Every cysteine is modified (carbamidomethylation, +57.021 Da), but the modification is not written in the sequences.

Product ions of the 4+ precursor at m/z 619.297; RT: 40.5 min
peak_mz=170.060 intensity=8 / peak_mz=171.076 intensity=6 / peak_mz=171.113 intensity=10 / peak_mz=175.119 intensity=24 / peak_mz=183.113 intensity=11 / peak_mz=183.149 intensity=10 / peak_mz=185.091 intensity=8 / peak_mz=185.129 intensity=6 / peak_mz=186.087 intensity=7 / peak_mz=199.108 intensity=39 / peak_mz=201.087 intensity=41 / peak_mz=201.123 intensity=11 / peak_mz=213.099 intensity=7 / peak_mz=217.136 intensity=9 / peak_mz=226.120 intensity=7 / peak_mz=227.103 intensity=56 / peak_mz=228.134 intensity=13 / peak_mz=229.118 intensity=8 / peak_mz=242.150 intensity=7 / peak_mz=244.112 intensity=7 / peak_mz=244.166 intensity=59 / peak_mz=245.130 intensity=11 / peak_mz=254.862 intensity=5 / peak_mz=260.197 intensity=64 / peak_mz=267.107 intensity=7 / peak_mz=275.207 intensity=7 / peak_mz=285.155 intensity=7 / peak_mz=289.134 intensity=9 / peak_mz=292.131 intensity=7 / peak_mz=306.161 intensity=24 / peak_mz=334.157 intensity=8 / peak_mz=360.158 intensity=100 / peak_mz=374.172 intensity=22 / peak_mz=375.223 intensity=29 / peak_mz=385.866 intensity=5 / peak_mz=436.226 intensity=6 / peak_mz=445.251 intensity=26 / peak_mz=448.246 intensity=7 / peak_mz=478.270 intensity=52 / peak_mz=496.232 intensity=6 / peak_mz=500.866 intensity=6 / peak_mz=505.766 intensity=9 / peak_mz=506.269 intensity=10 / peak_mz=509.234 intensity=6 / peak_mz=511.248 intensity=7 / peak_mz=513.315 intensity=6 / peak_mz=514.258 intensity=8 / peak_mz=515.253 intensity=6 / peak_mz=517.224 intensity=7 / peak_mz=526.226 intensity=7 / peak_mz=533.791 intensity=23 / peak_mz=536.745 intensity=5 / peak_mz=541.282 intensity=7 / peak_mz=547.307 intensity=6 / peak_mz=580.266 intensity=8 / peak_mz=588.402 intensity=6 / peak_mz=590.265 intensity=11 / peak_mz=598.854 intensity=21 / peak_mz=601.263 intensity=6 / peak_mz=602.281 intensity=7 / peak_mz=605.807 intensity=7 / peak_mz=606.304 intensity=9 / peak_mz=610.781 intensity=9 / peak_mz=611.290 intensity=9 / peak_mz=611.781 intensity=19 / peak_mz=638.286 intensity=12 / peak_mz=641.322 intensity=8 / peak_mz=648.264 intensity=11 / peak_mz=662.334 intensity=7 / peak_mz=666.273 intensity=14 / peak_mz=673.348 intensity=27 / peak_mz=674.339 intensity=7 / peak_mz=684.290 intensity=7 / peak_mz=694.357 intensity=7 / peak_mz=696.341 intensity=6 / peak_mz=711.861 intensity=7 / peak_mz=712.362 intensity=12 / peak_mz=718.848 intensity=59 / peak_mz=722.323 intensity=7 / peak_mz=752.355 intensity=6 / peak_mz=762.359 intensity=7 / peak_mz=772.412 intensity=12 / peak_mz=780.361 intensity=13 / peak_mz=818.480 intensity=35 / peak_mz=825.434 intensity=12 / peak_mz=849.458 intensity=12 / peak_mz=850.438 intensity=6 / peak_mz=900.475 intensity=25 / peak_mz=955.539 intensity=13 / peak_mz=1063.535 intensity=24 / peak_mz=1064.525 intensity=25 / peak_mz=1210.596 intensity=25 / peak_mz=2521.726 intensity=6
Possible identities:
#1 WFGGSMLASTPEFYQVCHTKK [99%]
Modified residues: only the fixed ones
Theoretical neutral mass: 2473.1559 Da
Matched intensity: 19%
Bonds covered: 10 of 20
Precursor neutral mass: 2473.159 Da
Residues whose order the peaks leave open: W1-F2, G3-M6, L7-T10, P11-E12, H18-T19
Labelled peaks: 275.207 is y2 | 513.315 is y4 | 673.348 is y5 | 772.412 is y6 | 900.475 is y7 | 1063.535 is y8 | 1210.596 is y9 | 605.807 is y9^2 | 718.848 is y11^2 | 334.157 is b2 | 666.273 is b6 | 517.224 is b5-18 | 648.264 is b6-18 | 306.161 is a2 | 606.304 is y9^2+i

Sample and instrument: The specimen is from Homo sapiens. Sample details: material: lung tissue; clinical group: lung squamous cell carcinoma tumor; method: label-free LC-MS/MS, Q Exactive, basic reversed-phase fractionation; fraction: bRPLC fraction 08. Ion dissociation was performed by HCD.